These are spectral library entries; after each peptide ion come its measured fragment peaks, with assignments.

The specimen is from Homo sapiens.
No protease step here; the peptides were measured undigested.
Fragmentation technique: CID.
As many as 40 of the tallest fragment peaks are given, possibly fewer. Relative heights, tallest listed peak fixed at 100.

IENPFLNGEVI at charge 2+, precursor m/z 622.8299
178.248 40
357.176 22 b3
400.183 17 int NGEV
420.253 16
421.089 22
438.265 27
456.275 100
461.240 38
500.317 22
531.278 62 y5
537.268 16
557.284 40
574.722 33
586.239 17
586.280 15
587.314 23
591.750 20
600.250 63
601.235 17
601.299 19 b5
604.253 36
605.333 77
632.073 18
644.363 16 y6
652.177 17
684.075 18
714.383 80 b6
754.290 22
785.313 66
788.347 29
822.481 16
823.486 22
828.426 30 b7
888.482 61 y8
896.415 19
926.357 16
965.388 17
969.486 24
1014.497 35 b9
1113.560 53 b10
Match confidence: 99%

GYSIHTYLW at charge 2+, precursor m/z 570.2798
178.246 2
188.071 20
193.097 3 a2
199.181 4
205.097 21 y1
227.176 4
318.181 10 y2
343.211 2
391.719 3
448.261 7
452.748 7
454.238 3
457.266 10
471.231 4
490.807 5
504.803 12
513.810 5
547.278 6
547.691 2
548.289 4
551.771 2
552.272 5
552.764 25
624.318 2
671.346 2
685.416 10
719.350 3 y5
771.391 4
800.443 9
804.366 3 b7-H2O
822.379 17 b7
859.432 2
904.489 2
912.431 5
913.526 8
917.454 12 b8-H2O
919.471 9 y7
935.463 100 b8
959.466 5
972.515 4
Match confidence: 99%

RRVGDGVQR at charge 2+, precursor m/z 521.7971
175.119 3 y1
281.051 4
283.048 5
296.183 2 b2-NH3
299.062 3
301.059 4
426.229 3 b8-NH3^2
434.741 38 b8^2
443.747 14 y8^2
447.733 2
456.248 4
456.744 2
459.268 27 y4
470.282 2
474.263 3
482.776 22
483.768 4
484.305 3
486.326 4
486.759 2
490.798 9
491.781 34
495.274 11
495.768 11
500.786 8
503.787 23
504.279 100
505.106 6
505.272 2
539.258 3
566.316 2 b5-H2O
567.300 5 b5-NH3
584.327 14 b5
712.375 6 y7-H2O
730.385 3 y7
833.438 3
850.465 3 b8-H2O
851.455 4 b8-NH3
868.476 9 b8
886.488 3 y8
Match confidence: 99%

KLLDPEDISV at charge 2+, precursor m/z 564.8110
205.118 25 y2
235.144 4
263.139 3
318.203 2 y3
355.271 11 b3
437.250 4
462.757 9 b8^2
470.298 31 b4
491.773 3
492.274 4
497.268 7 b9-H2O^2
505.771 9
506.272 67 b9^2
533.256 3
542.248 6 int PEDIS
546.241 4
546.801 16
547.337 40
550.336 5
556.239 3
578.281 2
641.314 3 y6-H2O
659.326 33 y6
696.395 5 b6
756.404 3
764.435 2
774.353 17 y7
796.409 3
811.422 12 b7
835.454 4
852.444 3
865.481 11
898.453 4
901.398 6
903.444 2
924.505 100 b8
964.405 6
993.524 4 b9-H2O
998.391 4
1011.537 33 b9
Match confidence: 99%